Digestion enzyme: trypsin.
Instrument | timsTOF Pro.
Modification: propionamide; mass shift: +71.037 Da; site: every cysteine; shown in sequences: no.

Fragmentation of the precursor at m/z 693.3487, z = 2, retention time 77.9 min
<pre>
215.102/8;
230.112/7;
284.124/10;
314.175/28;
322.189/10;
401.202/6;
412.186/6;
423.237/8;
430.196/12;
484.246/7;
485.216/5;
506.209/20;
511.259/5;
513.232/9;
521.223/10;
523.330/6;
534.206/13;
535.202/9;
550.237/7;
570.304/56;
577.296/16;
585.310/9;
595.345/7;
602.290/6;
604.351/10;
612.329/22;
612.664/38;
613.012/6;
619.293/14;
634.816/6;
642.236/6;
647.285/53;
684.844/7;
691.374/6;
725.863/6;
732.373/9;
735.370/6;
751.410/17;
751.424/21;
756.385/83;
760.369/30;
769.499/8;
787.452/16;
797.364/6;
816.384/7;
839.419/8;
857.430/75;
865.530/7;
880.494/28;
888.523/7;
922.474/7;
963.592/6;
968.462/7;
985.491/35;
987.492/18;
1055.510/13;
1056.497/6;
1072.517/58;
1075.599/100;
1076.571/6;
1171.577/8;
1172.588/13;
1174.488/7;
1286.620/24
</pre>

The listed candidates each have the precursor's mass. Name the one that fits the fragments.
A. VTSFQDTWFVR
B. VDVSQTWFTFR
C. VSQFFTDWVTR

Final answer: B, VDVSQTWFTFR. Per candidate, the matched b and y ions number 1 for A, 13 for B and 1 for C.

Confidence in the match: 0.99
Fragment matches:
322.189 y2
423.237 y3
570.304 y4
756.385 y5
857.430 y6
985.491 y7
1072.517 y8
1171.577 y9
1286.620 y10
215.102 b2
314.175 b3
401.202 b4
816.384 b7
839.419 y6-H2O
968.462 y7-NH3
484.246 y7-H2O++
1055.510 y8-NH3
577.296 y9-H2O++
634.816 y10-H2O++
511.259 b5-H2O
684.844 p-NH3++
230.112 internal QT
430.196 internal DVSQ